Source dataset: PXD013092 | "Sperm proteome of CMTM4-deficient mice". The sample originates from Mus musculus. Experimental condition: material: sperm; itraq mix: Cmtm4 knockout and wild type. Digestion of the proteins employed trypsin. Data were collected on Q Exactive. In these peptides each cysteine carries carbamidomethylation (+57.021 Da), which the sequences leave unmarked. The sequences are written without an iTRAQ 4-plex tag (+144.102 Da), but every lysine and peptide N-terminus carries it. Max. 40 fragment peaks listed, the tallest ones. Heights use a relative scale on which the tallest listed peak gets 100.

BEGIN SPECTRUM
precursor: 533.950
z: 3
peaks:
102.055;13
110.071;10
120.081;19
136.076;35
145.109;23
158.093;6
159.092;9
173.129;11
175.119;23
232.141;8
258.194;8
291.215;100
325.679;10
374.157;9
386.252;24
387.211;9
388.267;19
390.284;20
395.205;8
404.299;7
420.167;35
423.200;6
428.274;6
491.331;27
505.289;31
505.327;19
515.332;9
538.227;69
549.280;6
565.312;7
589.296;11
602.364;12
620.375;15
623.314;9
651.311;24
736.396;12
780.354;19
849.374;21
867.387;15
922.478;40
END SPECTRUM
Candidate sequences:
1. DYDIESLETVK, 99%
PTMs: only the fixed ones | Calculated monoisotopic mass: 1598.8283 Da | Cleavages seen: 9 of 10 | Protein's organism: Mus musculus | Precursor neutral mass: 1598.828 Da
Explained peaks:
y1+ 291.215
y2+ 390.284
y3+ 491.331
y4+ 620.375
b2+ 423.200
b3+ 538.227
b4+ 651.311
b5+ 780.354
b6+ 867.387
y4-H2O+ 602.364
b6-H2O+ 849.374
a1+ 232.141
a2+ 395.205
a4+ 623.314
imm. E 102.055
imm. Y 136.076
whole tag 145.109